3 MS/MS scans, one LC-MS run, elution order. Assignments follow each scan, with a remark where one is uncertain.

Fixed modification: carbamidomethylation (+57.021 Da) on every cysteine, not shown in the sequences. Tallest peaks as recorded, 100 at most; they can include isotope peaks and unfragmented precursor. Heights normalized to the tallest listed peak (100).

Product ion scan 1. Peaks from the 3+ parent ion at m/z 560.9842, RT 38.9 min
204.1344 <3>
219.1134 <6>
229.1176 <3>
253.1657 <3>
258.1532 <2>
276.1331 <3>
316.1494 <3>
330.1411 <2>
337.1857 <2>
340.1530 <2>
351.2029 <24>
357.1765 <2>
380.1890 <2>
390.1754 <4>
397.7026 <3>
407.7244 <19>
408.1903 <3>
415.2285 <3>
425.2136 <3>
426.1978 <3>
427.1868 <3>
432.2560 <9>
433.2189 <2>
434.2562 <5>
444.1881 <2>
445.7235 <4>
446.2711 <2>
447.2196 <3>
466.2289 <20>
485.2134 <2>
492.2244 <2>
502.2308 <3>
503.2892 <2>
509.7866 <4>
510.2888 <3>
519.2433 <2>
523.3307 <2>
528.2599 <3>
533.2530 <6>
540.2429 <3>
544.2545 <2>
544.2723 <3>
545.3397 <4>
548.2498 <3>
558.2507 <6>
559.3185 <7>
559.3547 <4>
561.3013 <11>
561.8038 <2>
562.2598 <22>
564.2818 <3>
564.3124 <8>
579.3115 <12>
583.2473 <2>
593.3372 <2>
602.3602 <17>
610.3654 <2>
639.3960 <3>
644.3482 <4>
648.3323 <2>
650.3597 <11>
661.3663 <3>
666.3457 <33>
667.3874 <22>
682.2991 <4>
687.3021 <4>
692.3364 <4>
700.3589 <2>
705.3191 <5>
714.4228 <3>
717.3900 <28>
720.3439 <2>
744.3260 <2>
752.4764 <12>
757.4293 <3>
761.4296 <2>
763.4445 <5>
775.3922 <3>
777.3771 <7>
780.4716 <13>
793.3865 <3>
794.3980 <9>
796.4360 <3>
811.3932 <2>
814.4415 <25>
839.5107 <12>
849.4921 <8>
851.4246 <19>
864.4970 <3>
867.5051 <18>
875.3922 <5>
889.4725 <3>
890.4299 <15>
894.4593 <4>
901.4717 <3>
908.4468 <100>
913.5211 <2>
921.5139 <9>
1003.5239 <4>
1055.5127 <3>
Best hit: IRPVGSGLSPN(deam)GIGLSR
Match confidence: very high, 99%
Modified residues: deamidation on N11
Matched intensity: 32%
From protein: L-galactono-1,4-lactone dehydrogenase, mitochondrial (GLDH, Q9SU56)
Residues: 149-165
Precursor neutral mass: 1679.931 Da
Explained peaks: 432.26: y4, 545.34: y5, 602.36: y6, 717.39: y7, 814.44: y8, 407.72: y8++, 901.47: y9, 523.33: b5, 610.37: b6, 667.39: b7, 780.47: b8, 867.51: b9, 434.26: b9++, 415.23: y4-NH3, 700.36: y7-NH3, 796.44: y8-H2O, 253.17: b2-NH3, 593.34: b6-NH3, 650.36: b7-NH3, 763.44: b8-NH3, 849.49: b9-H2O, 639.40: a7, 752.48: a8, 839.51: a9

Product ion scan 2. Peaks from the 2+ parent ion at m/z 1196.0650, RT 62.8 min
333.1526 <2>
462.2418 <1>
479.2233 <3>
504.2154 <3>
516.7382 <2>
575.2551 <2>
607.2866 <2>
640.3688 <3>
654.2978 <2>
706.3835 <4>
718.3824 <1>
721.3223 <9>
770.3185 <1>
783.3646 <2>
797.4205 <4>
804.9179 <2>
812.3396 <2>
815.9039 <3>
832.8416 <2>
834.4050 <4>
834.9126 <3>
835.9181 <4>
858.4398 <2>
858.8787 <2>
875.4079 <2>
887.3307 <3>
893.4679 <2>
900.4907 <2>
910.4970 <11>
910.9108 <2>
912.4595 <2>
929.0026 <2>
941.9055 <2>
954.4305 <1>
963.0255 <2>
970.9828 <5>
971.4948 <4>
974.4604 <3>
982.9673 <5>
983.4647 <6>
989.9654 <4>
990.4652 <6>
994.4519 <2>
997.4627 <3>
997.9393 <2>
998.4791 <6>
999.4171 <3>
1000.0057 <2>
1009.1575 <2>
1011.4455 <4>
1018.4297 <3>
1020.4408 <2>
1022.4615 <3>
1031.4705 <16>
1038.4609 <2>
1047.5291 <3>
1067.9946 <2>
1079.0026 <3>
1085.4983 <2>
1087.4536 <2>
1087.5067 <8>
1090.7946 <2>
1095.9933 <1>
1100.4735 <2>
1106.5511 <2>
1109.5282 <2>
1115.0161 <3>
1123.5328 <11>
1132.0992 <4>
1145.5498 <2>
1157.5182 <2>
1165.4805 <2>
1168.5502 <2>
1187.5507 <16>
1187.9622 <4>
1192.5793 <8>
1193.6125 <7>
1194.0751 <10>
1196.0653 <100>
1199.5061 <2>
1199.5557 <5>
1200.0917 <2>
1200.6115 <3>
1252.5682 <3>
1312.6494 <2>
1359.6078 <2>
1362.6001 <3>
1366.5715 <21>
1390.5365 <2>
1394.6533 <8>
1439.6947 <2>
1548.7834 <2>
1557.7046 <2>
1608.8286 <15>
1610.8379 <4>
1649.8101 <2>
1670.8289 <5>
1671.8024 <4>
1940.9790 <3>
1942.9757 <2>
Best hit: DDINSAHSLGLEAAYINQNFAQ
Match confidence: high, 90%
Modified residues: none
Matched intensity: 40%
Precursor neutral mass: 2390.115 Da
Explained peaks: 479.22: y4, 607.29: y5, 721.32: y6, 834.41: y7, 997.46: y8, 1123.53: b11, 1252.57: b12, 1394.65: b14, 1557.70: b15, 1670.83: b16, 835.92: b16++, 1087.51: b20++, 1079.00: b20-NH3++, 1187.55: precursor-NH3++, 1196.07: precursor++, 333.15: int NFA, 504.22: int NQNF

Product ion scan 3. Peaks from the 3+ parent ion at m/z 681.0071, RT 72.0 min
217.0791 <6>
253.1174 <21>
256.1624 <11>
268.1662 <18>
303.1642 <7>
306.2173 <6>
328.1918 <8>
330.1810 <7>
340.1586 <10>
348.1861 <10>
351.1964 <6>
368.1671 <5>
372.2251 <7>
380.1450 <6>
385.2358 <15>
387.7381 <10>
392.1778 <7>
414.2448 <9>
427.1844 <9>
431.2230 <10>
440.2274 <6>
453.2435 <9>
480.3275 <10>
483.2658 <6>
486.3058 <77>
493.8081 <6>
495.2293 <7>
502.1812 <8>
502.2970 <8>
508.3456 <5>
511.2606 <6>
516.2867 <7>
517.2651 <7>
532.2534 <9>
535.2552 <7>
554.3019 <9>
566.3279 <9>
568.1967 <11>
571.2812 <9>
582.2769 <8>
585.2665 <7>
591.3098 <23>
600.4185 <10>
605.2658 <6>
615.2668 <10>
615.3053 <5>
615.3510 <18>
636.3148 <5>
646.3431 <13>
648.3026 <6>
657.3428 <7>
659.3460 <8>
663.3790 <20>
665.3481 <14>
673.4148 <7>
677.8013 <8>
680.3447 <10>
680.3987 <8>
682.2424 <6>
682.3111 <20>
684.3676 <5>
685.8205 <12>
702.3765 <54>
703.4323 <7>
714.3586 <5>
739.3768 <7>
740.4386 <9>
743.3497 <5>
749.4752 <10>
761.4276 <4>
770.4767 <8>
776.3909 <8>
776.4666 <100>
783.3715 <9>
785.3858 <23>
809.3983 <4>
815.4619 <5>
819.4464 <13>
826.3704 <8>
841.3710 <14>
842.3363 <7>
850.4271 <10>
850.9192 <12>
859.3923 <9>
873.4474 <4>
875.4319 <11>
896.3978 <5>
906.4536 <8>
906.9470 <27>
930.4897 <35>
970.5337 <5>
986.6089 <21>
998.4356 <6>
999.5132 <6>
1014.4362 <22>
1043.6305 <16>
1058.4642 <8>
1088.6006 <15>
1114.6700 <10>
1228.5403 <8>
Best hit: VEIESLFDGVDLSEPLTR + a sodium ion in place of a proton (+21.982 Da) (site open)
Match confidence: low, 40%
Precursor neutral mass: 2039.999 Da
Explained peaks: 486.31: y4, 615.35: y5, 702.38: y6, 815.46: y7, 930.49: y8, 685.82: y12++, 850.43: y15++, 906.95: y16++, 372.23: y3-NH3, 684.37: y6-H2O, 453.24: b4-H2O

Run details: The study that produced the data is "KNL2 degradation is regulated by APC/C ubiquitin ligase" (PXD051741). The sample was taken from Arabidopsis thaliana. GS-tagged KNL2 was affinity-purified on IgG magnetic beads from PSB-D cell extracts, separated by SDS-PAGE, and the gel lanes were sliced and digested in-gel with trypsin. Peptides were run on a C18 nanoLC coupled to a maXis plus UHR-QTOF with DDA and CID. The sample: extract: IgG bead affinity purification, in-gel tryptic digest. Proteolytic enzyme: trypsin. The instrument used was maXis.